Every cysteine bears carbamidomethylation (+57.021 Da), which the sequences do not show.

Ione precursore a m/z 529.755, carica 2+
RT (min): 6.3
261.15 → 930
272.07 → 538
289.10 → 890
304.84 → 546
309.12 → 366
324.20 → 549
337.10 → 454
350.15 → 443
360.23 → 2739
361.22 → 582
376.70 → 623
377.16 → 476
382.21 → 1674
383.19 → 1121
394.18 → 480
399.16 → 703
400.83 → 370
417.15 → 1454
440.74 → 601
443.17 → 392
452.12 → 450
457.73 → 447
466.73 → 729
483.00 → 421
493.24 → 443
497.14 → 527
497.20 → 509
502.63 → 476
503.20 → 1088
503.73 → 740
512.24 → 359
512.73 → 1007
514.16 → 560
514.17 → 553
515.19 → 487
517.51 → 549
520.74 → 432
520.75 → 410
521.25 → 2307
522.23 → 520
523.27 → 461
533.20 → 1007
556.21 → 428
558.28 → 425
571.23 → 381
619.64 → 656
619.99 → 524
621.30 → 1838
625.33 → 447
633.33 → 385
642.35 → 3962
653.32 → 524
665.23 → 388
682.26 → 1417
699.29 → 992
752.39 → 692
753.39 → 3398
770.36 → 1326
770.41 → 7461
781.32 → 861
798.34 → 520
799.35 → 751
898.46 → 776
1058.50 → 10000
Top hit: CQQNPAVNK
Match confidence: confident
Formula: C42H71N15O15S
Share of listed intensity explained: 60%
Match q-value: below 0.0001
Species: Akkermansia muciniphila
Precursor neutral mass: 1057.495 Da
Order taken from the database: N4-A6, N8-K9
Annotation: [(261.15, "y2"), (272.07, "b2-NH3"), (289.10, "b2"), (360.23, "y3"), (417.15, "b3"), (514.17, "b4-NH3"), (520.74, "prec-H2O++"), (521.25, "prec-NH3++"), (625.33, "y6-NH3"), (642.35, "y6"), (682.26, "b6-NH3"), (699.29, "b6"), (753.39, "y7-NH3"), (770.36, "a7"), (770.41, "y7"), (781.32, "b7-NH3"), (798.34, "b7"), (898.46, "y8"), (1058.50, "prec")]

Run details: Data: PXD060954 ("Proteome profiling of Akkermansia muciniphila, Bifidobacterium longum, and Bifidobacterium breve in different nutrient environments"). The specimen is from Akkermansia muciniphila ATCC BAA-835. The study asks how glycans shape growth and protein expression of Akkermansia muciniphila, Bifidobacterium breve and Bifidobacterium longum in monoculture and pairwise co-culture. Cultures were grown anaerobically for 24 h in BHI base medium alone or with glucose + N-acetylglucosamine, mucin or arabinoxylan, with three biological replicates each, and analysed by label-free proteomics. Recorded for this sample: strain: ATCC BAA-835; treatment: monoculture; medium: BHI base medium; material: cell pellet; time: 24 h. Proteins were subjected to digestion with trypsin. Run on timsTOF Pro.